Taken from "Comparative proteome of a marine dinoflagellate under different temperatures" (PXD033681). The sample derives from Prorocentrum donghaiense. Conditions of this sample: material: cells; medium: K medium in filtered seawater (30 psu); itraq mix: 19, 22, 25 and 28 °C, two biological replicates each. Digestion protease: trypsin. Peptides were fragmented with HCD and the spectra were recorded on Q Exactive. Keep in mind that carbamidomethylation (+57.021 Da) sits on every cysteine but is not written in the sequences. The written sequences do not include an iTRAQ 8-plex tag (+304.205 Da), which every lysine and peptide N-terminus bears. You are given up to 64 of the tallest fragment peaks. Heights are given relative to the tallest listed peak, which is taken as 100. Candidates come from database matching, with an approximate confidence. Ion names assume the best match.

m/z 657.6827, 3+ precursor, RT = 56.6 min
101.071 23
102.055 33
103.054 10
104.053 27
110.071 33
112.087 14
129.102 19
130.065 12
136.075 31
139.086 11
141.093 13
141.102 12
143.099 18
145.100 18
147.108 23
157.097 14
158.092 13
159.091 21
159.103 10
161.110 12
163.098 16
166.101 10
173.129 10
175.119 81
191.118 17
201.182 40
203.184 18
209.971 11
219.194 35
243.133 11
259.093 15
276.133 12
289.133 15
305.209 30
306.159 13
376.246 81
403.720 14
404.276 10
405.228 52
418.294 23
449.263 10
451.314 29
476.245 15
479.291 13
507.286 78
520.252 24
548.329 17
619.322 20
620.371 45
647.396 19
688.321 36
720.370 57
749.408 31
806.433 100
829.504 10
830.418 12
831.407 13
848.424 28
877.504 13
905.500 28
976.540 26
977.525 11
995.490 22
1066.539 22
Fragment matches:
101.071  imm(Q)
102.055  imm(E)
104.053  imm(M)
112.087  imm(R-NH3)
129.102  int. GV-CO
157.097  int. GV
158.092  y1-NH3+
175.119  y1+
243.133  int. LE
276.133  int. FQ
289.133  y2-NH3+
305.209  intact tag
306.159  y2+
376.246  b1+
405.228  y3+
476.245  int. FQTV
479.291  a2+
507.286  b2+
520.252  y4+
619.322  y5+
620.371  b3+
720.370  y6+
749.408  b4+
806.433  b5+
830.418  y7-H2O+
831.407  y7-NH3+
848.424  y7+
877.504  a6+
905.500  b6+
976.540  b7+
995.490  y8+
1066.539  y9+
Interpretation: AMLEGVAFQTVDVMR
Posterior probability: 0.99
Elemental formula: C79[13C]7H143N22[15N]O25S2 | Calculated monoisotopic mass: 1970.0272 Da | Precursor error: -0.5 ppm | Matched intensity: 63% | Backbone bonds with an ion: 14 of 14 | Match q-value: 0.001 | Residues whose order the peaks leave open: none